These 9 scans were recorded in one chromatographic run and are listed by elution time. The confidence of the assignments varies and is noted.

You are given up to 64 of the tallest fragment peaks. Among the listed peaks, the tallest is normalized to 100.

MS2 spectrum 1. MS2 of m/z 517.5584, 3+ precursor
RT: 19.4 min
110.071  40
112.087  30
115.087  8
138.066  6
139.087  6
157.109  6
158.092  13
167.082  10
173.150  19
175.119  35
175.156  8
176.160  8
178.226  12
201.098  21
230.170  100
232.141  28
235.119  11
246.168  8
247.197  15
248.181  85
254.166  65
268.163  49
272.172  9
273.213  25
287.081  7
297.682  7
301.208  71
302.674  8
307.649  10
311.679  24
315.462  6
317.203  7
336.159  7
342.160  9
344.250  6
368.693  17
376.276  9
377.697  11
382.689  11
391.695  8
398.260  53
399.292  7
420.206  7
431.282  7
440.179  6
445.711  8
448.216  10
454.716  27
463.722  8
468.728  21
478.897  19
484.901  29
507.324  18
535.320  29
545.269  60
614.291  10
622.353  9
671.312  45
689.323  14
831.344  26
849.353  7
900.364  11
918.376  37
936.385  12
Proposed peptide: (+229.16)-APHSC(+57.02)GS(+79.97)PSEGR, confident
Protein: Tensin-2 (Tns2, Q8CGB6)
Peak labels:
110.071  40 H immonium
112.087  30 R-NH3 immonium
115.087  8 none
138.066  6 none
139.087  6 none
157.109  6 y1-H2O
158.092  13 y1-NH3
167.082  10 none
173.150  19 none
175.119  35 y1
175.156  8 none
176.160  8 none
178.226  12 none
201.098  21 none
230.170  100 intact tag
232.141  28 y2
235.119  11 internal PH
246.168  8 none
247.197  15 none
248.181  85 none
254.166  65 none
268.163  49 b3++
272.172  9 none
273.213  25 a1
287.081  7 none
297.682  7 none
301.208  71 b1
302.674  8 b4-H2O++
307.649  10 y6-H3PO4++
311.679  24 b4++
315.462  6 none
317.203  7 none
336.159  7 y7-H3PO4++
342.160  9 none
344.250  6 none
368.693  17 none
376.276  9 none
377.697  11 none
382.689  11 b5-H2O++
391.695  8 b5++
398.260  53 b2
399.292  7 none
420.206  7 b6++
431.282  7 none
440.179  6 none
445.711  8 none
448.216  10 y4
454.716  27 b7-H3PO4++
463.722  8 none
468.728  21 none
478.897  19 none
484.901  29 prec-H3PO4+++
507.324  18 a3
535.320  29 b3
545.269  60 y5
614.291  10 y6-H3PO4
622.353  9 b4
671.312  45 y7-H3PO4
689.323  14 none
831.344  26 y8-H3PO4
849.353  7 none
900.364  11 none
918.376  37 y9-H3PO4
936.385  12 none

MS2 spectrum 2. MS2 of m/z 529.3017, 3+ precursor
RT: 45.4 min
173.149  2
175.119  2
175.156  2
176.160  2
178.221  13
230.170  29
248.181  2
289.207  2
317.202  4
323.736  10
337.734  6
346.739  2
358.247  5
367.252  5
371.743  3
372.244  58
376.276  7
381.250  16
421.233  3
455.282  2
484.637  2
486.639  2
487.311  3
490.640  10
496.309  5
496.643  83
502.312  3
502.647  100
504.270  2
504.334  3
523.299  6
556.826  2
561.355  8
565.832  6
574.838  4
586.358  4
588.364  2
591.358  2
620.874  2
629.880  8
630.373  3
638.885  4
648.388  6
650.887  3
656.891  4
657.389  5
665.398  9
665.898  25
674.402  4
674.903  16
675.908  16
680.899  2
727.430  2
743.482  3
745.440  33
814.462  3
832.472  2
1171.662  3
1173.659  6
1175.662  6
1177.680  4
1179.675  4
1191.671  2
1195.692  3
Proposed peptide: (+229.16)-SK(+229.16)S(+79.97)PSGQK(+229.16), confident
Peak labels:
173.149  2 none
175.119  2 none
175.156  2 none
176.160  2 none
178.221  13 none
230.170  29 intact tag
248.181  2 none
289.207  2 a1
317.202  4 b1
323.736  10 none
337.734  6 b2++
346.739  2 none
358.247  5 none
367.252  5 none
371.743  3 none
372.244  58 b3-H3PO4++
376.276  7 y1
381.250  16 none
421.233  3 b3++
455.282  2 none
484.637  2 none
486.639  2 none
487.311  3 y2-NH3
490.640  10 none
496.309  5 none
496.643  83 prec-H3PO4+++
502.312  3 none
502.647  100 none
504.270  2 b5-H2O++
504.334  3 y2
523.299  6 prec-H2O+++
556.826  2 b7-H3PO4++
561.355  8 y3
565.832  6 none
574.838  4 none
586.358  4 y7-H3PO4++
588.364  2 none
591.358  2 none
620.874  2 none
629.880  8 none
630.373  3 y4-H2O
638.885  4 none
648.388  6 y4
650.887  3 none
656.891  4 none
657.389  5 none
665.398  9 none
665.898  25 none
674.402  4 none
674.903  16 none
675.908  16 none
680.899  2 none
727.430  2 y5-H2O
743.482  3 b3-H3PO4
745.440  33 y5
814.462  3 y6-H3PO4
832.472  2 none
1171.662  3 none
1173.659  6 none
1175.662  6 none
1177.680  4 none
1179.675  4 none
1191.671  2 none
1195.692  3 none

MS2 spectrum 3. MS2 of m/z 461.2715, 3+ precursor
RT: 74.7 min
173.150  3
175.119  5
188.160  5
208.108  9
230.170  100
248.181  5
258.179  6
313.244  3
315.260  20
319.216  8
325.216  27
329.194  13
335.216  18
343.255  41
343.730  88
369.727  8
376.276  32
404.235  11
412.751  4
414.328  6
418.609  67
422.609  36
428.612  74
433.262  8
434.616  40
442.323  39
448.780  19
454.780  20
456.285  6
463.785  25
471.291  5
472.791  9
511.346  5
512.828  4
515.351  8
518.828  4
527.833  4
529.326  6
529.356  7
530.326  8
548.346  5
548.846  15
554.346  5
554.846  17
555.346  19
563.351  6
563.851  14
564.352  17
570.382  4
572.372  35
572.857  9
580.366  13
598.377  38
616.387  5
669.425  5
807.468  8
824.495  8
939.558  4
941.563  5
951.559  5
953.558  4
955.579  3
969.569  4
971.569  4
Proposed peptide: (+229.16)-IVSS(+79.97)PGRK(+229.16), fairly confident
Protein: XIAP-associated factor 1 (Xaf1, Q5NBU8)
Peak labels:
173.150  3 none
175.119  5 none
188.160  5 none
208.108  9 none
230.170  100 intact tag
248.181  5 none
258.179  6 y2-NH3++
313.244  3 none
315.260  20 a1
319.216  8 none
325.216  27 none
329.194  13 none
335.216  18 y4-NH3++
343.255  41 b1
343.730  88 y4++
369.727  8 none
376.276  32 y1
404.235  11 none
412.751  4 none
414.328  6 a2
418.609  67 none
422.609  36 none
428.612  74 prec-H3PO4+++
433.262  8 none
434.616  40 none
442.323  39 b2
448.780  19 none
454.780  20 b7-H3PO4++
456.285  6 none
463.785  25 none
471.291  5 y7-H3PO4++
472.791  9 none
511.346  5 b3-H2O
512.828  4 none
515.351  8 y2-NH3
518.828  4 none
527.833  4 none
529.326  6 none
529.356  7 b3
530.326  8 none
548.346  5 none
548.846  15 none
554.346  5 none
554.846  17 none
555.346  19 none
563.351  6 none
563.851  14 none
564.352  17 none
570.382  4 none
572.372  35 y3-NH3
572.857  9 none
580.366  13 none
598.377  38 b4-H3PO4
616.387  5 none
669.425  5 y4-NH3
807.468  8 none
824.495  8 none
939.558  4 none
941.563  5 none
951.559  5 none
953.558  4 none
955.579  3 none
969.569  4 none
971.569  4 none

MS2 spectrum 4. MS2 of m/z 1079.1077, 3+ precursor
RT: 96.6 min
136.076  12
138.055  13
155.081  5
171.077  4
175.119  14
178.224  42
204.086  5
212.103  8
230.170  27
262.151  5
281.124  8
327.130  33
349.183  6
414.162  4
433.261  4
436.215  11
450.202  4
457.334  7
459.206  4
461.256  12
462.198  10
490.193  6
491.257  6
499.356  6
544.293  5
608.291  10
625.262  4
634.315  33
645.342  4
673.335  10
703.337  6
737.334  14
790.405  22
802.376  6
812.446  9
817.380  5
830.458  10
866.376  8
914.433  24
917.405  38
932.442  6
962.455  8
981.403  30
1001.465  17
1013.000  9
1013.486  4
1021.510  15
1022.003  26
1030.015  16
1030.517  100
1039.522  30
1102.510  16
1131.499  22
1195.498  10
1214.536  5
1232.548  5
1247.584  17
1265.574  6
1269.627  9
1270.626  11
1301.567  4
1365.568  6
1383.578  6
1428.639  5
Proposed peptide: (+229.16)-SGSM(+15.99)EEDVDTSPGGDYYTSPNS(+79.97)PTSSSR, confident
Protein: Nuclear factor 1 C-type (Nfic, P70255)
Peak labels:
136.076  12 Y immonium
138.055  13 none
155.081  5 none
171.077  4 none
175.119  14 y1
178.224  42 none
204.086  5 none
212.103  8 internal PGG
230.170  27 intact tag
262.151  5 y2
281.124  8 none
327.130  33 internal PGGD
349.183  6 y3
414.162  4 none
433.261  4 a3
436.215  11 y4
450.202  4 none
457.334  7 none
459.206  4 none
461.256  12 b3
462.198  10 none
490.193  6 internal PGGDY
491.257  6 none
499.356  6 none
544.293  5 b4-CH4SO
608.291  10 b4
625.262  4 none
634.315  33 y6
645.342  4 none
673.335  10 b5-CH4SO
703.337  6 y7-H3PO4
737.334  14 b5
790.405  22 none
802.376  6 b6-CH4SO
812.446  9 none
817.380  5 y8-H3PO4
830.458  10 none
866.376  8 b6
914.433  24 y9-H3PO4
917.405  38 b7-CH4SO
932.442  6 none
962.455  8 none
981.403  30 b7
1001.465  17 y10-H3PO4
1013.000  9 none
1013.486  4 none
1021.510  15 none
1022.003  26 none
1030.015  16 none
1030.517  100 none
1039.522  30 none
1102.510  16 y11-H3PO4
1131.499  22 b9-CH4SO
1195.498  10 b9
1214.536  5 none
1232.548  5 b10-CH4SO
1247.584  17 none
1265.574  6 y12-H3PO4
1269.627  9 none
1270.626  11 none
1301.567  4 none
1365.568  6 b11-H2O
1383.578  6 b11
1428.639  5 y13-H3PO4

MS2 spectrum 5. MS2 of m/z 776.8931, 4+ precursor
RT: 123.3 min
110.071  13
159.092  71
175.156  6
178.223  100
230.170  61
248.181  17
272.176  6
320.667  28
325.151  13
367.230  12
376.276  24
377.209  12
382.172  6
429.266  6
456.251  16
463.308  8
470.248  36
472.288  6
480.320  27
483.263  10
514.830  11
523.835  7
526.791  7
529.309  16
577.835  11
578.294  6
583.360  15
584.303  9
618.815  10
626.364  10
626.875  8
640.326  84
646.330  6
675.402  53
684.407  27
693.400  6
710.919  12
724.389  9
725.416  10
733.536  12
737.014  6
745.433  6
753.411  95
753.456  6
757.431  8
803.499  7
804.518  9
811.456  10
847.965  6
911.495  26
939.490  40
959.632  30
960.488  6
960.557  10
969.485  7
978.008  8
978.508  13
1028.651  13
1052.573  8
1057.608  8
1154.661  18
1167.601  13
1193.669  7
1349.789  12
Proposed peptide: (+229.16)-HGTDLWIDSMNSAPSHS(+79.97)PEK(+229.16)K(+229.16), confident
Protein: ADP-ribosylation factor GTPase-activating protein 2 (Arfgap2, Q99K28)
Peak labels:
110.071  13 H immonium
159.092  71 W immonium
175.156  6 none
178.223  100 none
230.170  61 intact tag
248.181  17 none
272.176  6 none
320.667  28 b4++
325.151  13 none
367.230  12 b1
376.276  24 y1
377.209  12 b5++
382.172  6 none
429.266  6 none
456.251  16 none
463.308  8 none
470.248  36 b6++
472.288  6 none
480.320  27 y4++
483.263  10 y8+++
514.830  11 y5-H3PO4++
523.835  7 none
526.791  7 b7++
529.309  16 none
577.835  11 none
578.294  6 none
583.360  15 y6-H3PO4++
584.303  9 b8++
618.815  10 b9-H2O++
626.364  10 none
626.875  8 y7-H3PO4++
640.326  84 b4
646.330  6 none
675.402  53 y8-H3PO4++
684.407  27 none
693.400  6 none
710.919  12 y9-H3PO4++
724.389  9 y8++
725.416  10 a5
733.536  12 y2
737.014  6 none
745.433  6 none
753.411  95 b5
753.456  6 none
757.431  8 none
803.499  7 none
804.518  9 none
811.456  10 y11-H3PO4++
847.965  6 none
911.495  26 a6
939.490  40 b6
959.632  30 y4
960.488  6 none
960.557  10 none
969.485  7 y13++
978.008  8 y14-H3PO4++
978.508  13 y14-H3PO4++ isotope
1028.651  13 y5-H3PO4
1052.573  8 b7
1057.608  8 none
1154.661  18 none
1167.601  13 b8
1193.669  7 none
1349.789  12 y8-H3PO4

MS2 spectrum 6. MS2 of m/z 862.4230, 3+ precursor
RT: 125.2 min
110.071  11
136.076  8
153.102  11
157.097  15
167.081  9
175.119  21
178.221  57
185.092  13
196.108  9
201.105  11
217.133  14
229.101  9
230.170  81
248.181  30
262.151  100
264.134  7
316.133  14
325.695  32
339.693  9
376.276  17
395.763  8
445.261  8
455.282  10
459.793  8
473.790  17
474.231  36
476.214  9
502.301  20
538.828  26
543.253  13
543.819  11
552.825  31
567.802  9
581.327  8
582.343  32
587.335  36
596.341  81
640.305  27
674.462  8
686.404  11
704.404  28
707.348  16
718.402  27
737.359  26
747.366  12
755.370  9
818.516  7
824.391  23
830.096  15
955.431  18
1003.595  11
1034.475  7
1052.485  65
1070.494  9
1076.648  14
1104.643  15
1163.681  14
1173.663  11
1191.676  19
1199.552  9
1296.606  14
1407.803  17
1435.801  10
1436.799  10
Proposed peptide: (+229.16)-SK(+229.16)GSQGTSPFPMSPPS(+79.97)PDSR, confident
Protein: Liprin-beta-1 (Ppfibp1, Q8C8U0)
Peak labels:
110.071  11 none
136.076  8 none
153.102  11 none
157.097  15 internal SP-CO
167.081  9 internal SP-H2O
175.119  21 y1
178.221  57 none
185.092  13 internal SP
196.108  9 none
201.105  11 internal PM-CO
217.133  14 none
229.101  9 internal PM
230.170  81 intact tag
248.181  30 none
262.151  100 y2
264.134  7 none
316.133  14 internal PMS
325.695  32 none
339.693  9 none
376.276  17 none
395.763  8 none
445.261  8 none
455.282  10 none
459.793  8 none
473.790  17 b5++
474.231  36 y4
476.214  9 none
502.301  20 b6++
538.828  26 none
543.253  13 y5-H3PO4
543.819  11 b7-H2O++
552.825  31 b7++
567.802  9 none
581.327  8 none
582.343  32 none
587.335  36 b8-H2O++
596.341  81 b8++
640.305  27 y6-H3PO4
674.462  8 b2
686.404  11 none
704.404  28 none
707.348  16 none
718.402  27 b10++
737.359  26 y7-H3PO4
747.366  12 none
755.370  9 none
818.516  7 b4
824.391  23 y8-H3PO4
830.096  15 none
955.431  18 y9-H3PO4
1003.595  11 b6
1034.475  7 none
1052.485  65 y10-H3PO4
1070.494  9 none
1076.648  14 a7
1104.643  15 b7
1163.681  14 a8
1173.663  11 b8-H2O
1191.676  19 b8
1199.552  9 y11-H3PO4
1296.606  14 y12-H3PO4
1407.803  17 a10
1435.801  10 b10
1436.799  10 b10 isotope

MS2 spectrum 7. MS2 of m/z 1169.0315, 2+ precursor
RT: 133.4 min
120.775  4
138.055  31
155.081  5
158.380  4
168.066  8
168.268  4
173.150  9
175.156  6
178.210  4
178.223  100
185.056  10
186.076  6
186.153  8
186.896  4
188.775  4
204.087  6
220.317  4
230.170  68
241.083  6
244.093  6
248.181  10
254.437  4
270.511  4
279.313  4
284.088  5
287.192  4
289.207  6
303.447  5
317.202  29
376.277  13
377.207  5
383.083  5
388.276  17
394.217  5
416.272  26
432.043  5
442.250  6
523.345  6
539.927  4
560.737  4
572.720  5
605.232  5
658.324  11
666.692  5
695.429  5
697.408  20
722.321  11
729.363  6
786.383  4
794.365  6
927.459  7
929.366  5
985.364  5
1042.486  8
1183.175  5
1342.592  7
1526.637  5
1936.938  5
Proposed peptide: (+229.16)-SVPTVDS(+79.97)GNEDDDSSFK(+229.16), leaning; or (+229.16)-SVPT(+79.97)VDSGNEDDDSSFK(+229.16), doubtful
The peaks do not settle the modification site.
Protein: Eukaryotic translation initiation factor 5B (Eif5b, Q05D44)
Peak labels (first sequence):
120.775  4 none
138.055  31 none
155.081  5 none
158.380  4 none
168.066  8 none
168.268  4 none
173.150  9 none
175.156  6 none
178.210  4 none
178.223  100 none
185.056  10 none
186.076  6 none
186.153  8 none
186.896  4 none
188.775  4 none
204.087  6 none
220.317  4 none
230.170  68 intact tag
241.083  6 none
244.093  6 none
248.181  10 none
254.437  4 none
270.511  4 none
279.313  4 none
284.088  5 none
287.192  4 none
289.207  6 a1
303.447  5 none
317.202  29 b1
376.277  13 y1
377.207  5 none
383.083  5 none
388.276  17 a2
394.217  5 none
416.272  26 b2
432.043  5 none
442.250  6 none
523.345  6 y2
539.927  4 none
560.737  4 none
572.720  5 none
605.232  5 none
658.324  11 none
666.692  5 none
695.429  5 b5-H2O
697.408  20 y4
722.321  11 none
729.363  6 none
786.383  4 none
794.365  6 none
927.459  7 y6
929.366  5 none
985.364  5 none
1042.486  8 y7
1183.175  5 none
1342.592  7 y10
1526.637  5 y12-H3PO4
1936.938  5 none

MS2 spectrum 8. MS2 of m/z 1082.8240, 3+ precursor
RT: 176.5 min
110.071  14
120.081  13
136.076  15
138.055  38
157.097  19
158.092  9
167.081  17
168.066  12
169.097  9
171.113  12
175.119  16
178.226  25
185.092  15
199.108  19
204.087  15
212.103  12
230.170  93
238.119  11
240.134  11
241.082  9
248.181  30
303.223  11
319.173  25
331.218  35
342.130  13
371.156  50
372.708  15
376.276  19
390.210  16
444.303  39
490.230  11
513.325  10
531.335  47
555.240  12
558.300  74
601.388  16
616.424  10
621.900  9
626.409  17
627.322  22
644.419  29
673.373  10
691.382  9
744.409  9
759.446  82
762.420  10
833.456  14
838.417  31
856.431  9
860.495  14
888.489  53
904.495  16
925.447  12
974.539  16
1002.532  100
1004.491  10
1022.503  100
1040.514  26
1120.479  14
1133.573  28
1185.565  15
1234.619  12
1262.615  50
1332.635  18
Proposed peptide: (+229.16)-TISIDENMEPSPTGDFYPSPNS(+79.97)PAAGSR, fairly confident; or (+229.16)-TISIDENMEPSPTGDFYPS(+79.97)PNSPAAGSR, doubtful
The peaks do not settle the modification site.
Peak labels (first sequence):
110.071  14 none
120.081  13 F immonium
136.076  15 Y immonium
138.055  38 none
157.097  19 internal PS-CO
158.092  9 y1-NH3
167.081  17 internal PS-H2O
168.066  12 none
169.097  9 internal PA
171.113  12 internal PT-CO
175.119  16 y1
178.226  25 none
185.092  15 internal PS
199.108  19 internal PT
204.087  15 none
212.103  12 internal PN
230.170  93 intact tag
238.119  11 none
240.134  11 internal PAA
241.082  9 none
248.181  30 none
303.223  11 a1
319.173  25 y3
331.218  35 b1
342.130  13 none
371.156  50 internal PTGD
372.708  15 none
376.276  19 none
390.210  16 y4
444.303  39 b2
490.230  11 none
513.325  10 b3-H2O
531.335  47 b3
555.240  12 internal PSPTGD
558.300  74 y6
601.388  16 none
616.424  10 a4
621.900  9 none
626.409  17 b4-H2O
627.322  22 y7-H3PO4
644.419  29 b4
673.373  10 none
691.382  9 none
744.409  9 none
759.446  82 b5
762.420  10 none
833.456  14 none
838.417  31 y9-H3PO4
856.431  9 none
860.495  14 a6
888.489  53 b6
904.495  16 none
925.447  12 y10-H3PO4
974.539  16 a7
1002.532  100 b7
1004.491  10 none
1022.503  100 y11-H3PO4
1040.514  26 none
1120.479  14 y11
1133.573  28 b8
1185.565  15 y12-H3PO4
1234.619  12 a9
1262.615  50 b9
1332.635  18 y13-H3PO4

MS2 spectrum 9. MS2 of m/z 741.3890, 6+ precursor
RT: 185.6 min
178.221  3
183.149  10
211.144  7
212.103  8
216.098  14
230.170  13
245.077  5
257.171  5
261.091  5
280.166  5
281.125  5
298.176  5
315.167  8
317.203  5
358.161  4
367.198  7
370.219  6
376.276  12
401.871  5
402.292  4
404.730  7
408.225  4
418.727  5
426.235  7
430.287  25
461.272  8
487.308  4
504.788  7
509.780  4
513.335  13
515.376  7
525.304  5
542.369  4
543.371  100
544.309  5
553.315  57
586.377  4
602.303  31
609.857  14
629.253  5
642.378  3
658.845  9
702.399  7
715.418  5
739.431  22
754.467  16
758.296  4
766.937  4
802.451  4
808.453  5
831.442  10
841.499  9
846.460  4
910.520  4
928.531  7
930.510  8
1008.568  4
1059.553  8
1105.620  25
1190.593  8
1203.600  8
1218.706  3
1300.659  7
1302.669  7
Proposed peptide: (+229.16)-SLLPNSSQDELMEVEK(+229.16)SEQPLSQVLPSLS(+79.97)PEHK(+229.16), confident
Protein: Serine/arginine repetitive matrix protein 2 (Srrm2, Q8BTI8)
Peak labels:
178.221  3 none
183.149  10 internal LP-CO
211.144  7 internal LP
212.103  8 internal PN
216.098  14 internal SQ
230.170  13 intact tag
245.077  5 internal DE
257.171  5 y2++
261.091  5 internal ME
280.166  5 internal PLS-H2O
281.125  5 none
298.176  5 internal PLS
315.167  8 internal SQV
317.203  5 b1
358.161  4 internal DEL
367.198  7 none
370.219  6 y4++
376.276  12 y1
401.871  5 y8+++
402.292  4 a2
404.730  7 y5-H3PO4++
408.225  4 none
418.727  5 none
426.235  7 internal QPLS
430.287  25 b2
461.272  8 y6-H3PO4++
487.308  4 internal EK(+229.16)
504.788  7 y7-H3PO4++
509.780  4 none
513.335  13 y2
515.376  7 a3
525.304  5 internal PLSQV
542.369  4 none
543.371  100 b3
544.309  5 none
553.315  57 y8-H3PO4++
586.377  4 internal VEK(+229.16)
602.303  31 y8++
609.857  14 y9-H3PO4++
629.253  5 internal PNSSQD
642.378  3 y3
658.845  9 y9++
702.399  7 internal K(+229.16)SEQ
715.418  5 internal EVEK(+229.16)
739.431  22 y4
754.467  16 b5
758.296  4 none
766.937  4 y12-H3PO4++
802.451  4 none
808.453  5 y5-H3PO4
831.442  10 none
841.499  9 b6
846.460  4 none
910.520  4 b7-H2O
928.531  7 b7
930.510  8 none
1008.568  4 y7-H3PO4
1059.553  8 none
1105.620  25 y8-H3PO4
1190.593  8 none
1203.600  8 y8
1218.706  3 y9-H3PO4
1300.659  7 b10
1302.669  7 none

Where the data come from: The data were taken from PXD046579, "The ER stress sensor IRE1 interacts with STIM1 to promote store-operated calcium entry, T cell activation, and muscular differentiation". Derived from Mus musculus. Phosphoproteomic comparison of IRE1 knockout mouse embryonic fibroblasts with knockout cells re-expressing HA-tagged IRE1, grown in 25 mM glucose medium. Biological replicates of both genotypes were TMT-labelled, pooled and analysed in a single multiplexed run after phosphopeptide enrichment. Experimental condition: strain: mouse embryonic fibroblasts; material: cells; medium: 25 mM glucose medium; extract: Fe-NTA phosphopeptide enrichment; mixed genotypes: IRE1 knockout and IRE1 knockout with IRE1-HA re-expression. The peptides result from digestion with trypsin. Instrument: Orbitrap Fusion Lumos (fragmentation by HCD).